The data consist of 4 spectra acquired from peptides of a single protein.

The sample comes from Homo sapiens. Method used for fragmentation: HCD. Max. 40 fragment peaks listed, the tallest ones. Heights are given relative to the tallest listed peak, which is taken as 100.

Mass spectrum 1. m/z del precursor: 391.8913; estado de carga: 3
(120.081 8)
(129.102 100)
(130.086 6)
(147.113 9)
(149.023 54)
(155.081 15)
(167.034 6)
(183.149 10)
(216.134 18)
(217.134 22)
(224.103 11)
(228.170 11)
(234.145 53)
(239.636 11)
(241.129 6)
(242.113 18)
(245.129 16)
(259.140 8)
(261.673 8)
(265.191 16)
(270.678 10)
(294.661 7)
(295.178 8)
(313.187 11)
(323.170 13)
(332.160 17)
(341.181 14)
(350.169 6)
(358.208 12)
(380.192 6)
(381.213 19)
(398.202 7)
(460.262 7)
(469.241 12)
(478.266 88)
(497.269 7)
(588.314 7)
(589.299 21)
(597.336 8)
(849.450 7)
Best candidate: VKPGSVQPFSK (prob. 0.99)
Identified fragments: immonium F 120.081; y1-H2O 129.102; y1-NH3 130.086; y1 147.113; y2-H2O 216.134; int PGS-H2O 224.103; b2 228.170; y2 234.145; y4++ 239.636; int PGS 242.113; y5-H2O++ 294.661; int PFS 332.160; int PGSV 341.181; y3 381.213; int PGSVQ 469.241; y4 478.266; y5-H2O 588.314; y5-NH3 589.299; y8 849.450

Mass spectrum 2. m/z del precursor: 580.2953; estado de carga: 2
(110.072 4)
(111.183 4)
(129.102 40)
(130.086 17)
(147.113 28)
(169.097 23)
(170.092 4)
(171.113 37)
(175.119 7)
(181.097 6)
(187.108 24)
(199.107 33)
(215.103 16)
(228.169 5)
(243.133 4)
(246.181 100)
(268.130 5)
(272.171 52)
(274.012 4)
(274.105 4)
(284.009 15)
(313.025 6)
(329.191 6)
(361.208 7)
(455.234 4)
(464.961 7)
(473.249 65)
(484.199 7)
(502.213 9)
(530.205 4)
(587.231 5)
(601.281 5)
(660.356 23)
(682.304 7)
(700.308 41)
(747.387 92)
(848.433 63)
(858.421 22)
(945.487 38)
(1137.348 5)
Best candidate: VDPTSGELDVK (prob. 0.99)
Identified fragments: y1-H2O 129.102; y1-NH3 130.086; y1 147.113; int PT-CO 171.113; int PT-H2O 181.097; a2 187.108; int PT 199.107; b2 215.103; y2-H2O 228.169; int EL 243.133; y2 246.181; int SGE 274.105; y3 361.208; y9++ 473.249; y6 660.356; y7 747.387; y8 848.433; y9 945.487

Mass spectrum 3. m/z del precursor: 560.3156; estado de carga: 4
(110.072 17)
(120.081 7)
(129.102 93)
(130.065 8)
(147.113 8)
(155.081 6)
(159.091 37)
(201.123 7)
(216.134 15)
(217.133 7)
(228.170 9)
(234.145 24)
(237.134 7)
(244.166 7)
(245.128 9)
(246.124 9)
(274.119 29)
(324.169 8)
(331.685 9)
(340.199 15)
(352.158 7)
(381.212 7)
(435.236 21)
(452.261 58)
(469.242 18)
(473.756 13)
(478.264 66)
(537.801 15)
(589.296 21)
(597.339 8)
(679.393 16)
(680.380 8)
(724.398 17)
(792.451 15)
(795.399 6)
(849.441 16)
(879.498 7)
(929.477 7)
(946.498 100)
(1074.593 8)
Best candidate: KSVHVAGLSWVKPGSVQPFSK (prob. 0.99)
Identified fragments: immonium H 110.072; immonium F 120.081; y1-H2O 129.102; y1 147.113; int PG 155.081; immonium W 159.091; int LS 201.123; b2 216.134; int PF-CO 217.133; int VK 228.170; y2 234.145; int VH 237.134; int PF 245.128; int SW-CO 246.124; int SW 274.119; b7-NH3++ 331.685; b7++ 340.199; y3 381.212; b4-NH3 435.236; b4 452.261; int PGSVQ 469.242; y9++ 473.756; y4 478.264; y10++ 537.801; y5-NH3 589.296; b7 679.393; y12++ 680.380; y8 849.441; b9 879.498; y9-NH3 929.477; y9 946.498; y10 1074.593

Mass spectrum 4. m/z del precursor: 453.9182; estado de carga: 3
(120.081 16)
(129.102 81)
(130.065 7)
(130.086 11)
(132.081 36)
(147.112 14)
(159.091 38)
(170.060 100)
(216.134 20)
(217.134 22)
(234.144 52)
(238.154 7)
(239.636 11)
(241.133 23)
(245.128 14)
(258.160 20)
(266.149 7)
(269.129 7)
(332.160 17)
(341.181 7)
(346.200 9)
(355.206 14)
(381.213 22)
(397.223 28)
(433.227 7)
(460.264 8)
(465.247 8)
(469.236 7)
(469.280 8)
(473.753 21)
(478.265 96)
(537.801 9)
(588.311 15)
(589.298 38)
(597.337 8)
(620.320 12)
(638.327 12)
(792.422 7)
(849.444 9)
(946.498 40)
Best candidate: WVKPGSVQPFSK (prob. 0.99)
Identified fragments: immonium F 120.081; y1-H2O 129.102; y1-NH3 130.086; y1 147.112; immonium W 159.091; y2-H2O 216.134; int PF-CO 217.134; y2 234.144; y4++ 239.636; int PF 245.128; a2 258.160; int PFS 332.160; int PGSV 341.181; y3 381.213; b3-NH3 397.223; b8-NH3++ 433.227; int PGSVQ 469.236; y9++ 473.753; y4 478.265; y10++ 537.801; y5-H2O 588.311; y5-NH3 589.298; b6-NH3 638.327; y7 792.422; y8 849.444; y9 946.498

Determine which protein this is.
AKT-interacting protein (AKTIP, Q9H8T0).

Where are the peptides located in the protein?
VDPTSGELDVK (151-161), KSVHVAGLSWVKPGSVQPFSK (265-285), WVKPGSVQPFSK (274-285), VKPGSVQPFSK (275-285).

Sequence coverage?
32 out of 292 residues (11%).